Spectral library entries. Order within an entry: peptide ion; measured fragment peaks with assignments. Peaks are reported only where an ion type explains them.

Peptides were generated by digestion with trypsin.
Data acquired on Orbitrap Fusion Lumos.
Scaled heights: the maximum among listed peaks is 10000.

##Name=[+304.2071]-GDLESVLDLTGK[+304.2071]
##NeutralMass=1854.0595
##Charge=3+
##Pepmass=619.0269
| ProductMz | rel_int | assignment |
| ---: | ---: | ---: |
| 328.189 | 1088 | int(VLD) |
| 451.319 | 6330 | y(1) |
| 477.263 | 2007 | b(2) |
| 508.340 | 10000 | y(2) |
| 590.347 | 3620 | b(3) |
| 609.389 | 7830 | y(3) |
| 719.386 | 5977 | b(4) |
| 722.471 | 1194 | y(4) |
| 788.409 | 6787 | b(5)-H2O |
| 806.420 | 9177 | b(5) |
| 837.501 | 2096 | y(5) |
| 887.482 | 1481 | b(6)-H2O |
| 905.492 | 4117 | b(6) |
| 1133.604 | 3313 | b(8) |
END
Match confidence: 99%

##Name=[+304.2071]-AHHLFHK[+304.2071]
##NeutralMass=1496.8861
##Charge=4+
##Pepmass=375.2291
| ProductMz | rel_int | assignment |
| ---: | ---: | ---: |
| 110.071 | 10000 | imm(H) |
| 223.155 | 969 | int(HL-CO) |
| 251.150 | 1289 | int(HL) |
| 257.139 | 437 | int(FH-CO) |
| 285.134 | 435 | int(FH) |
| 294.693 | 2245 | y(2)^2 |
| 305.214 | 2214 | tag ion |
| 325.688 | 4089 | b(3)^2 |
| 348.256 | 1384 | a(1) |
| 368.230 | 1117 | y(3)^2 |
| 382.229 | 1952 | b(4)^2 |
| 424.769 | 432 | y(4)^2 |
| 451.320 | 4641 | y(1) |
| 455.765 | 524 | b(5)^2 |
| 485.315 | 1454 | a(2) |
| 493.298 | 670 | y(5)^2 |
| 513.310 | 5674 | b(2) |
| 535.277 | 229 | int(HHLF) |
| 588.379 | 1027 | y(2) |
| 622.372 | 117 | a(3) |
| 650.368 | 614 | b(3) |
| 735.447 | 793 | y(3) |
| 763.452 | 240 | b(4) |
| 848.526 | 262 | y(4) |
| 910.519 | 140 | b(5) |
END
Match confidence: 99%

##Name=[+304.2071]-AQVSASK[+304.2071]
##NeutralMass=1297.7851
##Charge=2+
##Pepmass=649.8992
| ProductMz | rel_int | assignment |
| ---: | ---: | ---: |
| 305.214 | 2806 | tag ion |
| 348.256 | 1803 | a(1) |
| 376.251 | 8615 | b(1) |
| 451.320 | 3606 | y(1) |
| 476.314 | 1110 | a(2) |
| 504.309 | 9609 | b(2) |
| 538.351 | 6043 | y(2) |
| 575.383 | 2335 | a(3) |
| 603.378 | 7149 | b(3) |
| 609.388 | 3599 | y(3) |
| 640.894 | 940 | parent-H2O^2 |
| 641.385 | 903 | parent-NH3^2 |
| 672.399 | 804 | b(4)-H2O |
| 690.410 | 4267 | b(4) |
| 696.420 | 10000 | y(4) |
| 733.452 | 647 | a(5) |
| 743.435 | 1020 | b(5)-H2O |
| 761.448 | 3245 | b(5) |
| 777.476 | 304 | y(5)-H2O |
| 795.487 | 3950 | y(5) |
| 820.483 | 488 | a(6) |
| 848.477 | 2533 | b(6) |
| 906.519 | 1307 | y(6)-NH3 |
| 923.547 | 3916 | y(6) |
END
Match confidence: 99%

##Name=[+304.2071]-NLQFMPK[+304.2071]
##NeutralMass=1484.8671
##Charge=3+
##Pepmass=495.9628
| ProductMz | rel_int | assignment |
| ---: | ---: | ---: |
| 274.690 | 2990 | y(2)^2 |
| 305.214 | 2550 | tag ion |
| 419.257 | 6039 | b(1) |
| 451.320 | 4007 | y(1) |
| 532.340 | 3878 | b(2) |
| 548.372 | 10000 | y(2) |
| 632.401 | 783 | a(3) |
| 660.398 | 8465 | b(3) |
END
Match confidence: 85%

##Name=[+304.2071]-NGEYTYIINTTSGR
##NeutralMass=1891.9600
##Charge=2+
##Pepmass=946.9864
| ProductMz | rel_int | assignment |
| ---: | ---: | ---: |
| 175.119 | 2768 | y(1) |
| 302.145 | 1185 | y(3)-NH3 |
| 305.214 | 2021 | tag ion |
| 319.173 | 1609 | y(3) |
| 419.256 | 5323 | b(1) |
| 420.219 | 2321 | y(4) |
| 476.279 | 2644 | b(2) |
| 521.268 | 1549 | y(5) |
| 577.326 | 2326 | a(3) |
| 605.320 | 5782 | b(3) |
| 635.308 | 4548 | y(6) |
| 748.390 | 3738 | y(7) |
| 768.382 | 2882 | b(4) |
| 851.421 | 2984 | b(5)-H2O |
| 861.476 | 2966 | y(8) |
| 869.429 | 4695 | b(5) |
| 937.986 | 1670 | parent-H2O^2 |
| 938.476 | 7349 | parent-NH3^2 |
| 938.973 | 10000 | parent-NH3^2 13C |
| 1024.540 | 3629 | y(9) |
| 1032.490 | 9109 | b(6) |
| 1125.587 | 3678 | y(10) |
| 1127.558 | 1080 | b(7)-H2O |
| 1145.579 | 3924 | b(7) |
| 1146.578 | 4337 | b(7) 13C |
| 1258.661 | 2219 | b(8) |
| 1288.647 | 3182 | y(11) |
| 1474.716 | 2130 | y(13) |
END
Match confidence: 99%